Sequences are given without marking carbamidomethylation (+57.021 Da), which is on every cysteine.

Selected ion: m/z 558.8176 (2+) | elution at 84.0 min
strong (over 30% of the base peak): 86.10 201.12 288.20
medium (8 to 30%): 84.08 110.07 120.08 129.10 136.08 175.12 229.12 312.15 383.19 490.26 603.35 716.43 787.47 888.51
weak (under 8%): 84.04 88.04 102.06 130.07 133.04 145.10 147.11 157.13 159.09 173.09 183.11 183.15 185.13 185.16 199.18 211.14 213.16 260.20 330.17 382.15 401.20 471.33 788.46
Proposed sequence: DLTAIISDLR
Estimated probability: 99%
Modifications: none
Molecular formula: C48H85N13O17
Calculated monoisotopic mass: 1115.6186 Da
Error: +1.8 ppm
Explained intensity: 68%
Backbone bonds with an ion: 7 of 9
Protein's organism: Ovis aries
Termini: one end was not made by the enzyme
Labelled peaks: y1+ +R = 175.12, y2+ +L = 288.20, y4+ +SD = 490.26, y5+ +I = 603.35, y6+ +I = 716.43, y7+ +A = 787.47, y8+ +T = 888.51, b2+ +DL = 229.12, b3+ +T = 330.17, b4+ +A = 401.20, b3-H2O+ = 312.15, b4-H2O+ = 383.19, a1+ = 88.04, a2+ = 201.12, internal-TA-CO = 145.10, internal-AI-CO = 157.13, internal-TA = 173.09, internal-AI = 185.13, Imm-L/I = 86.10

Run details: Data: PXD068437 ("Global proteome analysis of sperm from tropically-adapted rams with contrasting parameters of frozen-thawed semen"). The specimen is from Ovis aries. Experimental condition: strain: hair sheep. Proteolysis: trypsin. Spectra from Q Exactive Plus.